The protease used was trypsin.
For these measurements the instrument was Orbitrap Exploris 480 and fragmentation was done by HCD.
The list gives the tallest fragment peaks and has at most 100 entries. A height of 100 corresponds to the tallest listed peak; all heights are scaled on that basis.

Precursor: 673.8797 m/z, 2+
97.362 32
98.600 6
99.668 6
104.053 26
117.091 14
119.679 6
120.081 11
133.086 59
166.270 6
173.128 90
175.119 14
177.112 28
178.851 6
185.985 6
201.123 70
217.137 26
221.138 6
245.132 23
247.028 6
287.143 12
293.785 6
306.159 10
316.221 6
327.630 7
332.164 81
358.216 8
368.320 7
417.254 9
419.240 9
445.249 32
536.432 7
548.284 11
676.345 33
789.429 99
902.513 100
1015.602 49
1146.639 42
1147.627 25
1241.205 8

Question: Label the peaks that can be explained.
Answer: 175.119 y1; 306.159 y2; 419.240 y3; 548.284 y4; 676.345 y5; 789.429 y6; 902.513 y7; 1015.602 y8; 1146.639 y9; 201.123 b2; 332.164 b3; 445.249 b4; 173.128 a2; 417.254 a4; 217.137 internal IM-CO; 245.132 internal IM; 358.216 internal IML; 104.053 Imm-M

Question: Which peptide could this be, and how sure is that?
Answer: SIMLILQELMR
ID confidence: 99%
Not ruled out: nothing close

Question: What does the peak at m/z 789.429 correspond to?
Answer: m/z 789.429: y6, the last 6 residues (LQELMR), charge 1+.

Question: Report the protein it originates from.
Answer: Extracellular solute-binding protein, family 5 (Pden_0239, A1AYK9), residues 377 to 387.